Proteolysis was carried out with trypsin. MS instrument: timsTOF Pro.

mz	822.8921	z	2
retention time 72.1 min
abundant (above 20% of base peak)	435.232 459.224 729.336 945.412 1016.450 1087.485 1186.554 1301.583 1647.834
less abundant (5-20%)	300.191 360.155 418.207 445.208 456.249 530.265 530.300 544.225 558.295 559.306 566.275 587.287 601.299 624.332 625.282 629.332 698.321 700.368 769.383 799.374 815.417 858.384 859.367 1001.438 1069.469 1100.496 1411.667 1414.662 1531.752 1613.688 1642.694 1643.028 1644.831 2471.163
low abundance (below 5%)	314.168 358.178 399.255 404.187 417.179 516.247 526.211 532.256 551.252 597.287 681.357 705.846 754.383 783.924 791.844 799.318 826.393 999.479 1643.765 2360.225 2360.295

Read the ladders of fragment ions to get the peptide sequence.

The precursor's neutral mass is 1643.770 Da, given m/z 822.8921 and charge 2+.

y ions in order from the C-terminus, measured from water plus a proton (19.018):
y ion 435.232: +416.214 = an open gap
y ion 566.275: +131.043 = M
y ion 729.336: +163.061 = Y
y ion 858.384: +129.048 = E
y ion 945.412: +87.028 = S
y ion 1016.450: +71.038 = A
y ion 1087.485: +71.035 = A
y ion 1186.554: +99.069 = V
y ion 1301.583: +115.029 = D
y ion 1414.662: +113.079 = L/I
Beyond the last y ion, up to the whole peptide (MH+): 230.11 = a gap (could be M + V, in either order)

Take a proton (1.007) as the start and read the b series from the N-terminus:
b ion 459.224: +458.217 = an open gap
b ion 558.295: +99.071 = V
b ion 629.332: +71.037 = A
b ion 700.368: +71.036 = A

So far the sequence reads [230.11 Da]LDVAASEYM[416.214 Da], with masses in place of the unread parts. L is written for L/I.

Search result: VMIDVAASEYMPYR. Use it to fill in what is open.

- VM: calculated 230.109, observed 230.11
- PYR: calculated 416.217, observed 416.214
Total: 1643.769 Da calculated, 1643.770 Da from the precursor.

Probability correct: 99%
Matched peaks: internal-MID (360.155) | y(3)-NH3 (418.207) | y(3) (435.232) | b(4) (459.224) | a(5) (530.300) | b(5) (558.295) | y(4) (566.275) | b(6) (629.332) | b(7) (700.368) | y(5) (729.336) | b(8)-H2O (769.383) | y(6) (858.384) | y(7) (945.412) | y(8) (1016.450) | y(9)-H2O (1069.469) | y(9) (1087.485) | y(10) (1186.554) | y(11) (1301.583) | y(12) (1414.662)